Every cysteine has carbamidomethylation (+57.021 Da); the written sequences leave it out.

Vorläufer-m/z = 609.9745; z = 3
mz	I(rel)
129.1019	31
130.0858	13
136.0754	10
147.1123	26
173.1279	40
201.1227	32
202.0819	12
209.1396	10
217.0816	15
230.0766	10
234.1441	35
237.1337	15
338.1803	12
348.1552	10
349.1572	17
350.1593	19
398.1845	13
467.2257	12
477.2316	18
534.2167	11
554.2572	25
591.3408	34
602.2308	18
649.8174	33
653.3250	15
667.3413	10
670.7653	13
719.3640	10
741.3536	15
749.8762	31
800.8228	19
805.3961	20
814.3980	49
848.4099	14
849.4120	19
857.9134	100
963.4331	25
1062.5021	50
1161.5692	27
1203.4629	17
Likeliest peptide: LSESLHVVDENKNESK
Est. probability: 99%
Lower-ranked matches: -
Error: +0.4 ppm
Cleavages seen: 12 of 15
Protein match: Biorientation of chromosomes in cell division protein 1-like 1 (BOD1L1, Q8NFC6)
Location: 634-649
Observed mass: 1826.902 Da
Marked peaks: 129.1019 [y1-H2O]; 130.0858 [y1-NH3]; 147.1123 [y1]; 173.1279 [a2]; 201.1227 [b2]; 209.1396 [internal HV-CO]; 217.0816 [internal SE]; 234.1441 [y2]; 237.1337 [internal HV]; 338.1803 [internal SLH]; 467.2257 [internal ESLH]; 477.2316 [y4]; 649.8174 [y11++]; 667.3413 [b6]; 719.3640 [y6]; 749.8762 [y13++]; 805.3961 [y14-H2O++]; 814.3980 [y14++]; 848.4099 [y7]; 857.9134 [y15++]; 963.4331 [y8]; 1062.5021 [y9]; 1161.5692 [y10]

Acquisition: Taxonomy: Homo sapiens. The sample: strain: K562; treatment: none (nuclear proteome); extract: nuclear extract, FASP digest; method: label-free, SAX fractionation; fraction: SAX pH 8. Digest: trypsin. Fragmentation was carried out by HCD.